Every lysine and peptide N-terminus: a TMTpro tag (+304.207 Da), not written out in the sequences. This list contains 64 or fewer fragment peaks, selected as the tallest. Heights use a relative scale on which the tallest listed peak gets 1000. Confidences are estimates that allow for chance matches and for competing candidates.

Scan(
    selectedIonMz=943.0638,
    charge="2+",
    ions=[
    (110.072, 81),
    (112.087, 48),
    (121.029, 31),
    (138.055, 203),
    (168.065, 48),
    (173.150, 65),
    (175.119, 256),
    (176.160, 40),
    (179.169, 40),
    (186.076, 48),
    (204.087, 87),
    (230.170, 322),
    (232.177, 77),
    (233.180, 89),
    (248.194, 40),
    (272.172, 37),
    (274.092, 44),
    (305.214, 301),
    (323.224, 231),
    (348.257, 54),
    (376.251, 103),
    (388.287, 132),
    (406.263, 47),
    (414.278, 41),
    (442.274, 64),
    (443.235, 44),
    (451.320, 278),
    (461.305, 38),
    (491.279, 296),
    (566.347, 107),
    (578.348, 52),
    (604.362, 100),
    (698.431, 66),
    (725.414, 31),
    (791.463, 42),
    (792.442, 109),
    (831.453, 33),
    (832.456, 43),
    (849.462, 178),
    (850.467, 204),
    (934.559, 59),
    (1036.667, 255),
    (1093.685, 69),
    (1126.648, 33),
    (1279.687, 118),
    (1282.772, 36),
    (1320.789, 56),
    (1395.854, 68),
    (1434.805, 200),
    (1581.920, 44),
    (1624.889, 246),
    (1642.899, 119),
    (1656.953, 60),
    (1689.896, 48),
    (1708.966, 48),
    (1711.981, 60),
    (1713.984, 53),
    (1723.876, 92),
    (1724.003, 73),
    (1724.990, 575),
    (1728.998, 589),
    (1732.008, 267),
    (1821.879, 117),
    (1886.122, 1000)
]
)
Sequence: ADIKGPEDK [high]
Mods: only the fixed ones
Chemical formula: C65[13C]21H144N14[15N]6O25
Monoisotopic mass: 1884.1138 Da
Error: -0.4 ppm
From protein: ATP synthase F(1) complex subunit gamma, mitochondrial (ATP5F1C, P36542)
Residues: 80-88
Measured neutral mass: 1884.113 Da
Order not shown by the fragments: P6-E7
Explained peaks: 305.214 (whole tag), 348.257 (a1), 376.251 (b1), 451.320 (y1), 491.279 (b2), 566.347 (y2), 604.362 (b3), 792.442 (y4), 831.453 (y5-H2O), 849.462 (y5), 934.559 (p-NH3^2), 1036.667 (b4), 1093.685 (b5), 1434.805 (b8)

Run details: Sampled organism(s): Homo sapiens. Recorded for this sample: material: left ventricular myocardium. The proteins were cleaved with trypsin. Spectra were acquired on Q Exactive HF-X. Processing: isotope clusters collapsed and converted to charge 1; other peaks left as measured.